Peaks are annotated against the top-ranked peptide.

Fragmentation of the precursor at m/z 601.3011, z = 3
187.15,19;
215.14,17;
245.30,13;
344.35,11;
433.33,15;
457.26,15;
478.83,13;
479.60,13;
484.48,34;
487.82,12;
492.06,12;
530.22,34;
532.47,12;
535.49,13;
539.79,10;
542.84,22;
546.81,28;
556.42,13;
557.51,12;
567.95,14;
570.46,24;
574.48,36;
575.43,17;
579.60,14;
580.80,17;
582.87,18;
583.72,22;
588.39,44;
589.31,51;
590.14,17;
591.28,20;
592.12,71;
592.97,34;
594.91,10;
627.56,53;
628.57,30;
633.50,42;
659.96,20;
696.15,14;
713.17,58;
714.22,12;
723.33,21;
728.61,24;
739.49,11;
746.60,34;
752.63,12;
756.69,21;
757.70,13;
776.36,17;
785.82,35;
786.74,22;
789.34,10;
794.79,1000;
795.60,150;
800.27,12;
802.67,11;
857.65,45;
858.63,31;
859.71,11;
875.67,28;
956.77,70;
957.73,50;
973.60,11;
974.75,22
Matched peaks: [(484.48, "y_4"), (659.96, "b_11^2+"), (794.79, "y_13^2+")]
Peptide: TIYNQLSHDDMPLVR
Match confidence: 95%
Lower-ranked matches: n/a
Modifications: none
Molecular formula: C78H124N22O25S
Theoretical neutral mass: 1800.8829 Da
Mass error: -0.8 ppm
Intensity explained: 40%
Backbone bonds with an ion: 2 of 14
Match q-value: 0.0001
Neutral mass: 1800.881 Da
Order not fixed by the main ion series: T1-I2, Y3-M11, P12-R15

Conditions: In terms of species, the sample is from Selaginella moellendorffii. Sample details: run type: fraction series; material: green tissue; extract: native protein extract, size exclusion chromatography; fraction: SEC fraction 20. Cleaved with trypsin. The instrument used was Orbitrap Fusion Lumos. Fragment m/z values are accurate only to about 0.5.